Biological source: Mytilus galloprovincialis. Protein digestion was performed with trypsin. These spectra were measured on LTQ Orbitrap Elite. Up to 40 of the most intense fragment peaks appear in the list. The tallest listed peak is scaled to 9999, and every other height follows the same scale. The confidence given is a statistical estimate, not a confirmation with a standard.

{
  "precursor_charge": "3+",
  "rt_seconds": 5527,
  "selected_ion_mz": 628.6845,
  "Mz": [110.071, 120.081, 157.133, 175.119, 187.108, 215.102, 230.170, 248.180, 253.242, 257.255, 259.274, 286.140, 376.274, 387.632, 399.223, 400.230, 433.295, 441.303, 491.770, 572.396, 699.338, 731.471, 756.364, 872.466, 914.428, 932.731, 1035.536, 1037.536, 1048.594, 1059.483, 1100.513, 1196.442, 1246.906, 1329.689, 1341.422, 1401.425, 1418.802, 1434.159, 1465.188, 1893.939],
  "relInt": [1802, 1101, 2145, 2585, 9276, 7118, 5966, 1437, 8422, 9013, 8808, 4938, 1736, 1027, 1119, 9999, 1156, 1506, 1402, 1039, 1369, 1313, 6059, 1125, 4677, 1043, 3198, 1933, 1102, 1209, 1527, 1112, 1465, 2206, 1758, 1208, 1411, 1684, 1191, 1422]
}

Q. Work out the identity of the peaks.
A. y1 at 175.119; a2 at 187.108; b2 at 215.102; whole tag at 230.170; b3 at 286.140; b4 at 399.223; y4 at 400.230; LTK[+229.1629] internal at 572.396; y7 at 699.338; y8 at 756.364; y10 at 914.428

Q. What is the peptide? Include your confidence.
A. DVAILTK[+229.1629]SAGPSDGPAR 99%

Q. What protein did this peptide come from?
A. Calponin-homology (CH) domain-containing protein (MGAL_10B092334B, A0A8B6CEG0), residues 1214 to 1230.